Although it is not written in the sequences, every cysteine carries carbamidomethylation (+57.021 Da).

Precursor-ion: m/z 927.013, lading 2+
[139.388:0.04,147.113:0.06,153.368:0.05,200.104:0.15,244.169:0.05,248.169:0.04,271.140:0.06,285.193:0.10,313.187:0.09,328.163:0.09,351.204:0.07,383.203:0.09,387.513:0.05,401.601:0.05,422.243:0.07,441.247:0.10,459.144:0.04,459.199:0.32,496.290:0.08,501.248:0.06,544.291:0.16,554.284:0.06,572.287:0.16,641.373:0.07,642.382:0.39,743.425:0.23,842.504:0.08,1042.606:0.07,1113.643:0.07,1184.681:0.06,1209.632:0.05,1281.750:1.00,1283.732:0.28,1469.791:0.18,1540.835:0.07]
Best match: AGAIAGMPAASLVTPADVIK, 99%
Theoretical neutral mass: 1852.0128 Da | Explained intensity: 67% | Bond coverage: 12 of 19 | Observed mass: 1852.011 Da
Fragment matches: y1 at 147.113, b3 at 200.104, a4 at 285.193, b4 at 313.187, b6 at 441.247, a7 at 544.291, b7-H2O at 554.284, b7 at 572.287, y13(2+) at 641.373, y6 at 642.382, y7 at 743.425, y8 at 842.504, y10 at 1042.606, y11 at 1113.643, y12 at 1184.681, y13 at 1281.750, y15 at 1469.791, y16 at 1540.835

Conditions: The sample material stems from Homo sapiens. Sample details: method: Q Exactive, LC-MS/MS. Fragmentation type: HCD.